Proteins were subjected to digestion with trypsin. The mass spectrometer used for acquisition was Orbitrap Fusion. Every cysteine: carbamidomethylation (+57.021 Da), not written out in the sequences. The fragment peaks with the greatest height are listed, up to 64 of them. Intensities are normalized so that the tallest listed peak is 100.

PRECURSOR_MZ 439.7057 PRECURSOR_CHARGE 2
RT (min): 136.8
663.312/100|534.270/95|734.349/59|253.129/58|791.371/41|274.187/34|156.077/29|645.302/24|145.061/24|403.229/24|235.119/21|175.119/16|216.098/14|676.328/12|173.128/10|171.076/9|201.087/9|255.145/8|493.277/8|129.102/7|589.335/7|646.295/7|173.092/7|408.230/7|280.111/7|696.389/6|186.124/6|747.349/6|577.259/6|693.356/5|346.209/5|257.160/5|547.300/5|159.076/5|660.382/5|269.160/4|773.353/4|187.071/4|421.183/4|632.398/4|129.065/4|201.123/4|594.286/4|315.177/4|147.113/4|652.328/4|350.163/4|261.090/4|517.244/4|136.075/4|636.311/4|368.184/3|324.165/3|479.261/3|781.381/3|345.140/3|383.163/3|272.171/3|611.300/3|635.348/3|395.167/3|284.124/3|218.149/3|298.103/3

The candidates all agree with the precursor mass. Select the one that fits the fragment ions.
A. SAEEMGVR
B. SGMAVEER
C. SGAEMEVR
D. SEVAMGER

C fits best. Ion matches (b and y): 4 for A, 4 for B, 10 for C and 2 for D.

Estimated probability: 99%
Identified fragments: 129.065 (int(GA)) | 145.061 (b2) | 173.092 (int(AE-CO)) | 175.119 (y1) | 201.087 (int(AE)) | 216.098 (b3) | 257.160 (y2-NH3) | 261.090 (int(EM)) | 274.187 (y2) | 345.140 (b4) | 403.229 (y3) | 517.244 (y4-NH3) | 534.270 (y4) | 645.302 (y5-H2O) | 663.312 (y5) | 734.349 (y6) | 773.353 (y7-H2O) | 791.371 (y7)